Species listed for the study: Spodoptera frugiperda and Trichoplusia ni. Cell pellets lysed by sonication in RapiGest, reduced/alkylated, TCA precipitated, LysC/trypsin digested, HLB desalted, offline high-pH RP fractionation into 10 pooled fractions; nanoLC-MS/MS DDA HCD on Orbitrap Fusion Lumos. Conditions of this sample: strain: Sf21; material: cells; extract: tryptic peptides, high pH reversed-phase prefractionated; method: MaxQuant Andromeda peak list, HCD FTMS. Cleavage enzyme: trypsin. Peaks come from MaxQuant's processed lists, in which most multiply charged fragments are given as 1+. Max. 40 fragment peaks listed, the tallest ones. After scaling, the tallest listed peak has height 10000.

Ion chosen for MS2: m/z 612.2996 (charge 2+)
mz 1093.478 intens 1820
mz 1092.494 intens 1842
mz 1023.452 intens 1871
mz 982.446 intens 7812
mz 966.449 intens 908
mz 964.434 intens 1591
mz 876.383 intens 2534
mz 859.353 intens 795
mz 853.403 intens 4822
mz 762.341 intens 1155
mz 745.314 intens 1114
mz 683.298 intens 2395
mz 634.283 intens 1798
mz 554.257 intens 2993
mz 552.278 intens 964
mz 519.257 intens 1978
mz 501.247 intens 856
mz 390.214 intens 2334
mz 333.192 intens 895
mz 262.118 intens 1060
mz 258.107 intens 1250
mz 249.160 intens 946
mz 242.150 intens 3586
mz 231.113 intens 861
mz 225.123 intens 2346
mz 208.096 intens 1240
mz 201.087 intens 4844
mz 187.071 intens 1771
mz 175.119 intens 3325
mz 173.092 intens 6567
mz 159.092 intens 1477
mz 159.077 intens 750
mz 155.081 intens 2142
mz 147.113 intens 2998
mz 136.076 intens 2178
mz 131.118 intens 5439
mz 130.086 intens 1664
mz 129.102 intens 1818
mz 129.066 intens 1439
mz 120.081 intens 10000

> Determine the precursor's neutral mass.
The value is 1222.585 Da, the product of (m/z − 1.00728) and 2.

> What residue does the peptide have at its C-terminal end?
Arginine, written R.

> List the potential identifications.
LQEGLESYER
ID confidence: high

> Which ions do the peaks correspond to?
{"immonium Y": 136.08, "y1+": 175.12, "b2-NH3+": 225.12, "b2+": 242.15, "y4+": 554.26, "y5+": 683.30, "y7+": 853.40, "y8-H2O+": 964.43, "y8+": 982.45, "y9-H2O+": 1092.49, "y9-NH3+": 1093.48}

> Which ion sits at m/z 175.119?
The ion observed at m/z 175.119 is y1+. It represents the last residue (R), charge 1+.

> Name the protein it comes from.
Armadillo-like helical domain-containing protein 3 (LOC118276183, A0A2H1VNB8, Spodoptera frugiperda), residues 628 to 637 (not unique: other genes encoding it, 1).

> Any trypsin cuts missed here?
None were missed.

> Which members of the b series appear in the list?
b2.